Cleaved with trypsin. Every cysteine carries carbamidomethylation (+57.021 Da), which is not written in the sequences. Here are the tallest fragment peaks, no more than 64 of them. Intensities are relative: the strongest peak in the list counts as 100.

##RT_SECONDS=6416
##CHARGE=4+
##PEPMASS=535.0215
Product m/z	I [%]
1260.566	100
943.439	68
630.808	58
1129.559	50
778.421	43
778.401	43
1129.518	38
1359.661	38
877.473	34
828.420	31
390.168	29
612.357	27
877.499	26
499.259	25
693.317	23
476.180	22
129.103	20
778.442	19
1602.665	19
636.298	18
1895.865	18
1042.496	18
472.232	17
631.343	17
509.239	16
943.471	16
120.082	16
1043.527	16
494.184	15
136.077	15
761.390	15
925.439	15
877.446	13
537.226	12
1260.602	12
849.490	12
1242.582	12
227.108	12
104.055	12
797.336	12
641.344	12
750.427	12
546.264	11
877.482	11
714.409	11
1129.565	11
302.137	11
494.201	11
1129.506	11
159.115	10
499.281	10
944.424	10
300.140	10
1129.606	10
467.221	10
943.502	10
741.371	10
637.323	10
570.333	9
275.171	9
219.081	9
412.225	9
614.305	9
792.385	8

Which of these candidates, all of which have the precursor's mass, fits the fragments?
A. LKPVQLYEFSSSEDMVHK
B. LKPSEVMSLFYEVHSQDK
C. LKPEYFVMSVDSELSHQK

It is C, LKPEYFVMSVDSELSHQK.

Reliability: 0.99
Peak assignments:
ion	m/z
imm M	104.055
imm F	120.082
y1-18	129.103
imm Y	136.077
int. MS	219.081
y2	275.171
int. SVD	302.137
int. PEY	390.168
y3	412.225
y8(2+)	472.232
y4	499.259
y5	612.357
y11(2+)	630.808
b5	631.343
int. PEYFV	636.298
b6-17	761.390
b6	778.421
y7	828.420
a7	849.490
b7	877.482
y8-18	925.439
y8	943.439
y9	1042.496
y10	1129.559
y11-18	1242.582
y11	1260.602
y12	1359.661
y16	1895.865